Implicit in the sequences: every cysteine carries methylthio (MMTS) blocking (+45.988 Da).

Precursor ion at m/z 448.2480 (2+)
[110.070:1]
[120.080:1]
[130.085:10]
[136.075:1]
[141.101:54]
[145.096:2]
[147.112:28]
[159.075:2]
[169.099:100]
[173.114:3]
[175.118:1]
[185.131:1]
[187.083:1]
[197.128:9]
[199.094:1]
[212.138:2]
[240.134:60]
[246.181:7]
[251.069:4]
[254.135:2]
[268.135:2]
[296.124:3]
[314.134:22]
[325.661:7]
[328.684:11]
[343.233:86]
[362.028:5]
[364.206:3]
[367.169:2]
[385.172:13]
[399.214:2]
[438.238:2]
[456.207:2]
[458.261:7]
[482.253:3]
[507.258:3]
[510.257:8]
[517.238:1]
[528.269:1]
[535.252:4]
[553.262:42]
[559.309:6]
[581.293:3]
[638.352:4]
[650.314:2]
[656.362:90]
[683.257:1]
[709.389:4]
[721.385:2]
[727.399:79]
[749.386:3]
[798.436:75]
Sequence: PAAPTDPVK
Confidence in the match: confident
Mods: none; Formula: C40H66N10O13; Monoisotopic mass: 894.4811 Da; Intensity explained: 93%; Order taken from the database: none
Assigned peaks:
- 130.085: y1-NH3
- 141.101: a2
- 147.112: y1
- 169.099: b2
- 197.128: internal PV
- 212.138: a3
- 240.134: b3
- 246.181: y2
- 296.124: internal PTD-H2O
- 314.134: internal PTD
- 328.684: y6^2+
- 343.233: y3
- 364.206: y7^2+
- 385.172: internal APTD
- 438.238: b5
- 458.261: y4
- 510.257: internal PTDPV
- 535.252: b6-H2O
- 553.262: b6
- 559.309: y5
- 638.352: y6-H2O
- 650.314: b7
- 656.362: y6
- 709.389: y7-H2O
- 721.385: a8
- 727.399: y7
- 749.386: b8
- 798.436: y8

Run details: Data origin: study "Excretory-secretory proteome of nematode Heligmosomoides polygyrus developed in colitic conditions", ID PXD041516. Species: Heligmosomoides polygyrus bakeri. Experimental condition: material: excretory-secretory products; time: L4 stage (6 days post infection). Digested with trypsin. The mass spectrometer was LTQ Orbitrap Elite.